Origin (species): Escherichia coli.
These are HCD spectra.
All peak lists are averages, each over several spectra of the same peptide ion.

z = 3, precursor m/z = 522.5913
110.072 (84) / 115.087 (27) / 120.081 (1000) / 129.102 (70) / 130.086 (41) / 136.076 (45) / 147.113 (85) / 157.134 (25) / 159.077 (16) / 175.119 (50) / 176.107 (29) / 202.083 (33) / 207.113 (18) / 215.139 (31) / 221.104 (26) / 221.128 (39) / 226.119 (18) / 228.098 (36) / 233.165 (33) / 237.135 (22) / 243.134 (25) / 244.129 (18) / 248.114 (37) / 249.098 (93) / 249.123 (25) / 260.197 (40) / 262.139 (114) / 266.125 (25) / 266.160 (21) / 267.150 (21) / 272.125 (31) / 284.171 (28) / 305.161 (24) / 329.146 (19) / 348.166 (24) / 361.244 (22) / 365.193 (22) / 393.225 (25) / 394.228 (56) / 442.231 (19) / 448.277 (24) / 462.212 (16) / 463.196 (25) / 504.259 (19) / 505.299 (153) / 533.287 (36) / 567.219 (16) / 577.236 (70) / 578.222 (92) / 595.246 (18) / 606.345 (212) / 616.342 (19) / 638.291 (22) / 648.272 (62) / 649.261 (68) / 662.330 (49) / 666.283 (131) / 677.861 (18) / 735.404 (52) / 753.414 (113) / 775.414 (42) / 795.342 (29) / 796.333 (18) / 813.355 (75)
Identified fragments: y1 +K at 147.113 | y2 +L at 260.197 | y3 +T at 361.244 | y4 +S at 448.277 | y5 +G at 505.299 | y6 +T at 606.345 | y7 +F at 753.414 | b2 +QH at 266.125 | b3 +V at 365.193 | b5 +DD at 595.246 | b6 +A at 666.283 | b7 +F at 813.355 | y1-18 at 129.102 | y1-17 at 130.086 | y7-18 at 735.404 | y8-17^2 at 442.231 | b2-18 at 248.114 | b2-17 at 249.098 | b3-17 at 348.166 | b4-18 at 462.212 | b4-17 at 463.196 | b5-18 at 577.236 | b5-17 at 578.222 | b6-18 at 648.272 | b6-17 at 649.261 | b7-18 at 795.342 | b7-17 at 796.333 | a6 at 638.291 | internal TG at 159.077 | internal TL at 215.139 | internal FT-28 at 221.128 | internal HV at 237.135 | internal FT at 249.123 | imm H at 110.072 | imm F at 120.081
Interpretation: QHVDDAFFTGSTLK (confidence 99%)
Elemental formula: C70H104N18O23
Calculated mass: 1564.7522 Da
Cleavages seen: 11 of 13
Order not fixed by the main ion series: Q1-H2